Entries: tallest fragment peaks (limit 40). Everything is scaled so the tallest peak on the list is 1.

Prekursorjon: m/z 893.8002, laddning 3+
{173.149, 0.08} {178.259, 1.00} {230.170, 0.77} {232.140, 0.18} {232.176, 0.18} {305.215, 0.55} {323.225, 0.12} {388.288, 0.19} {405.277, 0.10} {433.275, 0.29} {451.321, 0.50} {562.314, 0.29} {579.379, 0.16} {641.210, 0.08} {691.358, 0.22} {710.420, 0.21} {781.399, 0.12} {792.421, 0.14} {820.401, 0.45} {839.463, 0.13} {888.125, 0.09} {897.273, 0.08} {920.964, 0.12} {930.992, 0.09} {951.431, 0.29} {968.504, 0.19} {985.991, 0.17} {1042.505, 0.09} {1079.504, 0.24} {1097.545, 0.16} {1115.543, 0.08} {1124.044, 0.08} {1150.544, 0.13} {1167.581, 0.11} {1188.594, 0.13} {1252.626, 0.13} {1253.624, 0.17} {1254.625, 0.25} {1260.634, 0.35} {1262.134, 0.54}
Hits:
* (tmtpro)-QEEEMQAK(tmtpro)EEEMQK(tmtpro)	firm, 99%
Calculated monoisotopic mass: 2678.3713 Da
Intensity explained: 46%
Backbone bonds with an ion: 13 of 13
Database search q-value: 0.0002
Protein: Myosin-11 (Myh11, O08638)
Protein positions: 850-863
Species: Mus musculus
Precursor neutral mass: 2678.379 Da
Peaks accounted for:
{173.149, 0.08}(none) {178.259, 1.00}(none) {230.170, 0.77}(none) {232.140, 0.18}(none) {232.176, 0.18}(none) {305.215, 0.55}(cleaved tag) {323.225, 0.12}(none) {388.288, 0.19}(none) {405.277, 0.10}(a1) {433.275, 0.29}(b1) {451.321, 0.50}(y1) {562.314, 0.29}(b2) {579.379, 0.16}(y2) {641.210, 0.08}(none) {691.358, 0.22}(b3) {710.420, 0.21}(y3) {781.399, 0.12}(none) {792.421, 0.14}(none) {820.401, 0.45}(b4) {839.463, 0.13}(y4) {888.125, 0.09}(precursor-NH3 3+) {897.273, 0.08}(none) {920.964, 0.12}(b10 2+) {930.992, 0.09}(none) {951.431, 0.29}(b5) {968.504, 0.19}(y5) {985.991, 0.17}(none) {1042.505, 0.09}(b12-NH3 2+) {1079.504, 0.24}(b6) {1097.545, 0.16}(y6) {1115.543, 0.08}(y13-NH3 2+) {1124.044, 0.08}(none) {1150.544, 0.13}(b7) {1167.581, 0.11}(none) {1188.594, 0.13}(none) {1252.626, 0.13}(none) {1253.624, 0.17}(none) {1254.625, 0.25}(none) {1260.634, 0.35}(none) {1262.134, 0.54}(none)

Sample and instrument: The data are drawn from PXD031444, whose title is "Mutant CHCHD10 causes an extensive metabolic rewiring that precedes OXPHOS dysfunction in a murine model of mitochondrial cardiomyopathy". Species sampled: Mus musculus. Peptides were produced with trypsin as the protease. MS/MS on Orbitrap Fusion Lumos, fragmentation by HCD.